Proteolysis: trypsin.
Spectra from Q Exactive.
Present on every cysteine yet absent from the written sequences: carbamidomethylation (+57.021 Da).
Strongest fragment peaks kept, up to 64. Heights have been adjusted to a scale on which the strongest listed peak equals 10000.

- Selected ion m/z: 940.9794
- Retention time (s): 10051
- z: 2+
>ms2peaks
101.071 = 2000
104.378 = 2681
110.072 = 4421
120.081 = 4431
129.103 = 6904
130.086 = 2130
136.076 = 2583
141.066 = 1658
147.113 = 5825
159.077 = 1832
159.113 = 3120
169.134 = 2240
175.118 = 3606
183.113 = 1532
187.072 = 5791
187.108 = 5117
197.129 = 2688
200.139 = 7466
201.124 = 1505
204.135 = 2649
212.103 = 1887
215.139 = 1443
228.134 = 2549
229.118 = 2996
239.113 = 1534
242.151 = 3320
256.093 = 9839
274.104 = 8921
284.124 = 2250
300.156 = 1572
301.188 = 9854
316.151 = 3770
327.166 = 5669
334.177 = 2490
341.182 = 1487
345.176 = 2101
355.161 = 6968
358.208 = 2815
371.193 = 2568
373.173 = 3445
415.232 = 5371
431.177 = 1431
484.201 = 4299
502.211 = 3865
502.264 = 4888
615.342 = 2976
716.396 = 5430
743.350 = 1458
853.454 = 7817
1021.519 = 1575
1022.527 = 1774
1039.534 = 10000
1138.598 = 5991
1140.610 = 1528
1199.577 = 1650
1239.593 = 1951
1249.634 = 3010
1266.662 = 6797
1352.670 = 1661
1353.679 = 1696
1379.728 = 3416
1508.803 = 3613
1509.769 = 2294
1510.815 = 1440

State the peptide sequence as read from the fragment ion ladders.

Precursor: m/z 940.9794; charge: 2+; neutral mass: 1879.944 Da.

The y ladder begins at 19.018 (water plus a proton) and is read from the C-terminus:
y1 147.113: +128.095 = K
y3 358.208: +211.095 = a gap that may be N + P (this step gives no order)
y4 415.232: +57.024 = G
y5 502.264: +87.032 = S
y6 615.342: +113.078 = L/I
y7 716.396: +101.054 = T
y8 853.454: +137.058 = H
y9 1039.534: +186.080 = W
y10 1138.598: +99.064 = V
y11 1266.662: +128.064 = Q
y13 1508.803: +242.141 = a gap that may be E + L/I, or K + N (this step gives no order)
From: last y ion; to: whole peptide (MH+); difference: 372.15 = possibly W + W

b series, read from the N-terminus, starting from a proton (1.007):
b 187.072: +186.065 = a gap that may be W, or A + D, or E + G (this step gives no order)
b 274.104: +87.032 = S
b 373.173: +99.069 = V
b 502.211: +129.038 = E
b 743.350: +241.139 = a gap that may be L/I + Q (this step gives no order)

The complement of y 1266.662 lies 113.09 from b 502.211: L/I

Result: [186.065]SVELQVWHTLSG[211.095]K, incomplete where a mass is shown. Leu and Ile weigh the same, so both are written L.

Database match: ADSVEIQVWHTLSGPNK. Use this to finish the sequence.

186.065 Da is AD, whose residues add up to 186.064.
211.095 Da is PN, whose residues add up to 211.096.
Total: 1879.943 Da calculated, 1879.944 Da from the precursor.

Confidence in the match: very strong
Annotated peaks:
1039.534  y9+
256.093  b3-H2O+
274.104  b3+
853.454  y8+
200.139  int(QV-CO)
355.161  b4-H2O+
129.103  y1-H2O+
1266.662  y11+
1138.598  y10+
147.113  y1+
187.072  b2+
716.396  y7+
415.232  y4+
187.108  int(SV)
502.264  y5+
110.072  imm H
484.201  b5-H2O+
502.211  b5+
316.151  int(SVE)
1508.803  y13+
373.173  b4+
242.151  int(IQ)
159.113  int(SV-CO)
1249.634  y11-NH3+
229.118  int(VE)
615.342  y6+
358.208  y3+
197.129  int(TL-H2O)
371.193  int(EIQ)
228.134  int(QV)
130.086  y1-NH3+
345.176  a4+
101.071  imm Q
212.103  int(PN)
159.077  a2+
1022.527  y9-H2O+ 13C
1021.519  y9-H2O+
239.113  int(HT)
183.113  int(LS-H2O)
201.124  int(LS)
341.182  y3-NH3+
743.350  b7+
215.139  int(TL)
431.177  int(DSVE)